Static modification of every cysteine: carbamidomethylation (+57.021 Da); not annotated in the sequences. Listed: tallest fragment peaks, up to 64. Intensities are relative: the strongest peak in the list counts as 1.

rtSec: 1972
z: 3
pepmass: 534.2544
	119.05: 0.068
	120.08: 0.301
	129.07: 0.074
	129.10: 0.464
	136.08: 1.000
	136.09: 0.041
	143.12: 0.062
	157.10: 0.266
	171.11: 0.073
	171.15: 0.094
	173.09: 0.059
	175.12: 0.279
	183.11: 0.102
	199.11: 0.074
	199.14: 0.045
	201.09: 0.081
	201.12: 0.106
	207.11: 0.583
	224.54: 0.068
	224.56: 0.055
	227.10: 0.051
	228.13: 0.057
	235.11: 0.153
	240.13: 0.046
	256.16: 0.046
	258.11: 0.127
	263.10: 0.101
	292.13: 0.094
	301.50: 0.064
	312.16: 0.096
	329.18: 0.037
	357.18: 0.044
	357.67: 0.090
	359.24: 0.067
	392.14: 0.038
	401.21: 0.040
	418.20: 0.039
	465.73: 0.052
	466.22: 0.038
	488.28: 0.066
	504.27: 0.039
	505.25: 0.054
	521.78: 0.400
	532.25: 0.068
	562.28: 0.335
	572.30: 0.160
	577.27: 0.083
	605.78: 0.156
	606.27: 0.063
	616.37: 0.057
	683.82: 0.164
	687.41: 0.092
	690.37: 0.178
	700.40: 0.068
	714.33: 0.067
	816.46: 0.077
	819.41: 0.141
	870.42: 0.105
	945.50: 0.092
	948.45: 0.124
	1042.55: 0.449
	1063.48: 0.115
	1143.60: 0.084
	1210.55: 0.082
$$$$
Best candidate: AYGVFDEEKGCAVR
Certainty: very high
Modified residues: only the fixed ones; Precursor error: +3.9 ppm; Matched intensity: 49%; Neutral mass: 1599.741 Da
Matched peaks: 120.08 [imm(F)]; 136.08 [imm(Y)]; 143.12 [int AV-CO]; 171.11 [int AV]; 175.12 [y1]; 207.11 [a2]; 235.11 [b2]; 263.10 [int FD]; 292.13 [b3]; 401.21 [y7-H2O++]; 465.73 [y8-H2O++]; 466.22 [y8-NH3++]; 505.25 [y4]; 532.25 [y9++]; 562.28 [y5]; 605.78 [y10++]; 683.82 [y12++]; 690.37 [y6]; 819.41 [y7]; 948.45 [y8]; 1063.48 [y9]; 1210.55 [y10]
Another precursor seems to contribute: VGAEVTPEEAKELAR/3 at m/z 533.62, with 157.10 [b2]; 228.13 [b3]; 357.18 [b4]; 359.24 [y3]; 488.28 [y4]; 816.46 [y7]; 945.50 [y8]; 1042.55 [y9]; 1143.60 [y10]

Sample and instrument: Species sampled: Streptomyces peucetius subsp. caesius. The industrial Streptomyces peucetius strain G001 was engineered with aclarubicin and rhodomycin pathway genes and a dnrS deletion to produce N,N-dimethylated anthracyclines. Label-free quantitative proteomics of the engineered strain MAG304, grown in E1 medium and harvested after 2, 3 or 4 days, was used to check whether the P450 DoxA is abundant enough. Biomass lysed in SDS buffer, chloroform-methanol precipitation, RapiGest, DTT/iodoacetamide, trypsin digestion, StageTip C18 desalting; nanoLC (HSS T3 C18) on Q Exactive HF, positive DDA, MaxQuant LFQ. Cleaved with trypsin. Which instrument and fragmentation? Q Exactive HF and HCD.